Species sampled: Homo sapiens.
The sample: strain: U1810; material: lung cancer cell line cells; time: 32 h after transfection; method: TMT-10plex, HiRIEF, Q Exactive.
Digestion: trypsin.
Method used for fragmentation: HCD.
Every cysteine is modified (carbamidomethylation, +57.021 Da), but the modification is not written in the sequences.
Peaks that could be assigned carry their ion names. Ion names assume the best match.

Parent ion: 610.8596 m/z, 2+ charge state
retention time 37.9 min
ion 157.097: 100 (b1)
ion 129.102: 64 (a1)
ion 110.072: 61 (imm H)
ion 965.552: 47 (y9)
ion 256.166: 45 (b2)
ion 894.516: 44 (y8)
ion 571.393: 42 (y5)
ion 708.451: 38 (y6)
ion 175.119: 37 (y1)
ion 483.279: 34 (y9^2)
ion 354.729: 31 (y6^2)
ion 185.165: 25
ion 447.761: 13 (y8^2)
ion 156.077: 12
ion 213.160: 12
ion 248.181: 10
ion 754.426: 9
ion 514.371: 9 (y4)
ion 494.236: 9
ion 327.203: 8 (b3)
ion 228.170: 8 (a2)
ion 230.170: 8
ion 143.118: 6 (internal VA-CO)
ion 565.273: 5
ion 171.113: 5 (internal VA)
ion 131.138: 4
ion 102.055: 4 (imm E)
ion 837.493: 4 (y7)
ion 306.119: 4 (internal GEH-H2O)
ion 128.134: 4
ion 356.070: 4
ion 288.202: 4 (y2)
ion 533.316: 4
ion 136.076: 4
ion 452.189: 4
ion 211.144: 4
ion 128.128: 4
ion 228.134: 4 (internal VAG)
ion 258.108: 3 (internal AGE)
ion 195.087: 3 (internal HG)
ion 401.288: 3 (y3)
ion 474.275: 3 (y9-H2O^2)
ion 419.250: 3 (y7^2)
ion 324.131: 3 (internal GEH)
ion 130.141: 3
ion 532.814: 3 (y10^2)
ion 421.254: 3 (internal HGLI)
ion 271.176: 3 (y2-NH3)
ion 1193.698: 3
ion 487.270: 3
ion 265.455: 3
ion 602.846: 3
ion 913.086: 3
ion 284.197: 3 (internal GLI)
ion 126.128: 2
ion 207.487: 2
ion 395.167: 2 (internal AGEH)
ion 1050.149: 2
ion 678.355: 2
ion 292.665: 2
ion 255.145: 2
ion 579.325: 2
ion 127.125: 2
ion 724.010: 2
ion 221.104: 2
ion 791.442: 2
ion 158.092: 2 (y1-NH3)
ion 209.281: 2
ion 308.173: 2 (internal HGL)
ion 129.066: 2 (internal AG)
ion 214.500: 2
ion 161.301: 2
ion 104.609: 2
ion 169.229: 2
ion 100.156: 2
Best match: (carb)-LVAGEHGLIIR
Probability correct: 0.99
Next best: none
Modified residues: carbamylation on the N-terminus
Monoisotopic mass: 1219.7037 Da
Mass error: +0.8 ppm
Share of listed intensity explained: 79%
Bonds covered: 10 of 10
From protein: Nardilysin (NRDC, O43847)
Position in protein: 752-762
Neutral mass: 1219.705 Da
Residues the ladder does not order: none